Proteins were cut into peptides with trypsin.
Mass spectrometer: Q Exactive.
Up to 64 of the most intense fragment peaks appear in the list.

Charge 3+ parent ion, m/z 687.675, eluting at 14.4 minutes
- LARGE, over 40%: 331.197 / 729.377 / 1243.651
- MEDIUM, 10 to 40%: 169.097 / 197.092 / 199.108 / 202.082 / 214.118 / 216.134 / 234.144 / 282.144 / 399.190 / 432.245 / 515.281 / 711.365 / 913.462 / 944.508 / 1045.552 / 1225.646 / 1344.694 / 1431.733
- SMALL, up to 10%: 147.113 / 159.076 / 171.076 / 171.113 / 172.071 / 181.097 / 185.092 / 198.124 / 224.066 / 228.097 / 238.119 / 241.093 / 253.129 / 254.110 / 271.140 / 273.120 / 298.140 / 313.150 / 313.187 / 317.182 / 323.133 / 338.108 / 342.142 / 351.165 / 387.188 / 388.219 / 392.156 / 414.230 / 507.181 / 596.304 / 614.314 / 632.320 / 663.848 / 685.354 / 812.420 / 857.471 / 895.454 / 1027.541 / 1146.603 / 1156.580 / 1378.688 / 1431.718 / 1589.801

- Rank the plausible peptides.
  VNGSNSASTPTTSKPAETPSK [almost certain, 99%]

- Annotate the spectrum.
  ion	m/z
y(1)	147.113
SA internal	159.076
PA internal	169.097
TP-CO internal	171.113
NG internal	172.071
TP-H2O internal	181.097
PS internal	185.092
b(2)-NH3	197.092
TP internal	199.108
SN internal	202.082
b(2)	214.118
y(2)-H2O	216.134
y(2)	234.144
b(3)-H2O	253.129
b(3)-NH3	254.110
b(3)	271.140
NSA internal	273.120
PAE internal	298.140
y(3)-H2O	313.187
TSK internal	317.182
y(3)	331.197
STPT internal	387.188
PAET internal	399.190
y(4)-H2O	414.230
y(4)	432.245
PTTSK internal	515.281
y(6)-H2O	614.314
y(6)	632.320
y(13)-H2O 2+	663.848
y(7)-H2O	711.365
y(7)	729.377
y(8)	857.471
y(9)	944.508
y(10)-H2O	1027.541
y(10)	1045.552
y(11)	1146.603
y(12)-H2O	1225.646
y(12)	1243.651
y(13)	1344.694
y(14)	1431.733
y(16)	1589.801

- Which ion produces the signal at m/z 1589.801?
  m/z 1589.801 corresponds to y(16), i.e. the last 16 residues (SASTPTTSKPAETPSK), charge 1+.

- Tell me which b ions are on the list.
  b2 and b3.

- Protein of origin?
  Putative endopeptidase lytE (BG04_2126, A0A0B6AM27), residues 137 to 157.

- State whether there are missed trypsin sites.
  Missed cleavages: none.